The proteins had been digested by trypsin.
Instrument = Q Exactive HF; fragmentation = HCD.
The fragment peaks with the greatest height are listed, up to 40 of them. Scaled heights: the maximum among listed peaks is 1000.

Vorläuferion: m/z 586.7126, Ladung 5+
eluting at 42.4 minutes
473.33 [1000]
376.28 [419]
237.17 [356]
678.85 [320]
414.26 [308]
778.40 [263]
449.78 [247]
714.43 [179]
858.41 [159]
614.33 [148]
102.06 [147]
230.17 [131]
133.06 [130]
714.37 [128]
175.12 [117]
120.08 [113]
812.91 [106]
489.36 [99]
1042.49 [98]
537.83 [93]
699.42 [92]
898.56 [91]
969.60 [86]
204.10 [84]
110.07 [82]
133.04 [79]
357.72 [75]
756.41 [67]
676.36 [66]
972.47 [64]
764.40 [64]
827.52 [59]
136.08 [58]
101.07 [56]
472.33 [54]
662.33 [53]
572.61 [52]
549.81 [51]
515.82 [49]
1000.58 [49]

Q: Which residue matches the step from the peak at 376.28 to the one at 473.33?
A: A difference of 97.05 is observed; it matches proline (P), residue mass 97.05.

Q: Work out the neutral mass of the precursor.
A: Subtract 1.00728 from the m/z and multiply the result by 5: 2928.527 Da.

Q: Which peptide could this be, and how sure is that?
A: (tmt)-K(tmt)C(cam)SYTEEAQC(cam)IDGTIEIPK(tmt) (almost certain, 99%)

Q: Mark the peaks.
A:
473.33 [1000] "y2"
376.28 [419] "y1"
237.17 [356] "y2++"
678.85 [320] "b7++"
414.26 [308] "?"
778.40 [263] "b9++"
449.78 [247] "?"
714.43 [179] "?"
858.41 [159] "b10++"
614.33 [148] "b6++"
102.06 [147] "immonium E"
230.17 [131] "cleaved tag"
133.06 [130] "?"
714.37 [128] "b8++"
175.12 [117] "?"
120.08 [113] "?"
812.91 [106] "?"
489.36 [99] "?"
1042.49 [98] "b14-H2O++"
537.83 [93] "?"
699.42 [92] "?"
898.56 [91] "?"
969.60 [86] "?"
204.10 [84] "?"
110.07 [82] "?"
133.04 [79] "immonium C(cam)"
357.72 [75] "?"
756.41 [67] "?"
676.36 [66] "?"
972.47 [64] "b12++"
764.40 [64] "?"
827.52 [59] "?"
136.08 [58] "immonium Y"
101.07 [56] "immonium Q"
472.33 [54] "?"
662.33 [53] "?"
572.61 [52] "?"
549.81 [51] "b5++"
515.82 [49] "?"
1000.58 [49] "?"